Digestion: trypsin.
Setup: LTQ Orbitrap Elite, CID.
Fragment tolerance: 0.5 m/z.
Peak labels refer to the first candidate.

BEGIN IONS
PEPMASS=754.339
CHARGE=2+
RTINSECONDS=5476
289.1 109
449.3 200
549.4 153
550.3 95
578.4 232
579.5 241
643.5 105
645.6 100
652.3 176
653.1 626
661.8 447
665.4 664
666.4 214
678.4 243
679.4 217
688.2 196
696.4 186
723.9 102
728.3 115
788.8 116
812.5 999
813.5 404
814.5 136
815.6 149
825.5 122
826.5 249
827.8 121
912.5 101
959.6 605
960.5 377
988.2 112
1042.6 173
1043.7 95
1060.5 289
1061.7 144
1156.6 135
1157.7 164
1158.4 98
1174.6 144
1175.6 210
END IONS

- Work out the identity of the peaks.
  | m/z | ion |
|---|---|
| 812.5 | y8 |
| 665.4 | y7 |
| 959.6 | y9 |
| 661.8 | y12++ |
| 813.5 | y8 iso1 |
| 960.5 | y9 iso1 |
| 1060.5 | y10 |
| 826.5 | b7-NH3 |
| 678.4 | b6-H2O |
| 578.4 | y6 |
| 666.4 | y7 iso1 |
| 449.3 | y5 |
| 696.4 | b6 |
| 1042.6 | y10-H2O or b9-NH3 |
| 549.4 | b5 |
| 1061.7 | y10 iso1 |
| 1174.6 | y11 |
| 1156.6 | y11-H2O |
| 825.5 | b7-H2O |
| 912.5 | b8-H2O |

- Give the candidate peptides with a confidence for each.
  1) DAFNTFFSETGSGK (confidence 99%)

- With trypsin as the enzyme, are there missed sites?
  Zero.

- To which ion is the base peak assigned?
  The peak at m/z 812.5 is assigned to y8, which represents the last 8 residues (FSETGSGK), charge 1+.